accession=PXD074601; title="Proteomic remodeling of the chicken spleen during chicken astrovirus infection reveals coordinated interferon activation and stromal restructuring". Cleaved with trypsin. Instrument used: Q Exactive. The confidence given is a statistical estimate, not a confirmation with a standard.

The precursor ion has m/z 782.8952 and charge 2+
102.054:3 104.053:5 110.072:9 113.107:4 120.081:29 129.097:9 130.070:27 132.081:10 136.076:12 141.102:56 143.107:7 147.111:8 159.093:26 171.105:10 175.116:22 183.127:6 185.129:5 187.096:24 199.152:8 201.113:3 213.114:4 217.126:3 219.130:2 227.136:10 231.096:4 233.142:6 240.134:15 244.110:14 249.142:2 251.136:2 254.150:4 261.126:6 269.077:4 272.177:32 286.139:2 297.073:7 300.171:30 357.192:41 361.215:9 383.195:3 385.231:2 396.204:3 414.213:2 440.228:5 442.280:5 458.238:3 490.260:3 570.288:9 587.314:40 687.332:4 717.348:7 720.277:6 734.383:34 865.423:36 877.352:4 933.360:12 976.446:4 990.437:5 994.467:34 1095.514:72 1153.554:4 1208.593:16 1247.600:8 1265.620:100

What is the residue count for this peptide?
It has 13 residues.

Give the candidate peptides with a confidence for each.
LWGLTEMFPESVR
Assignment confidence: confident, 99%

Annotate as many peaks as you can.
175.116 is y1 | 361.215 is y3 | 490.260 is y4 | 587.314 is y5 | 734.383 is y6 | 865.423 is y7 | 994.467 is y8 | 1095.514 is y9 | 1208.593 is y10 | 1265.620 is y11 | 300.171 is b2 | 357.192 is b3 | 570.288 is y5-NH3 | 976.446 is y8-H2O | 1247.600 is y11-H2O | 272.177 is a2 | 231.096 is int. TE | 244.110 is int. WG | 458.238 is int. WGLT | 102.054 is E immonium | 104.053 is M immonium | 120.081 is F immonium | 159.093 is W immonium

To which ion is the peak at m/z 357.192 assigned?
m/z 357.192 is identified as b3, representing the first 3 residues (LWG), charge 1+.

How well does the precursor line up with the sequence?
Compared with the calculated m/z (782.8951), the error amounts to +0.2 ppm.

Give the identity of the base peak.
m/z 1265.620: y11, the last 11 residues (GLTEMFPESVR), charge 1+.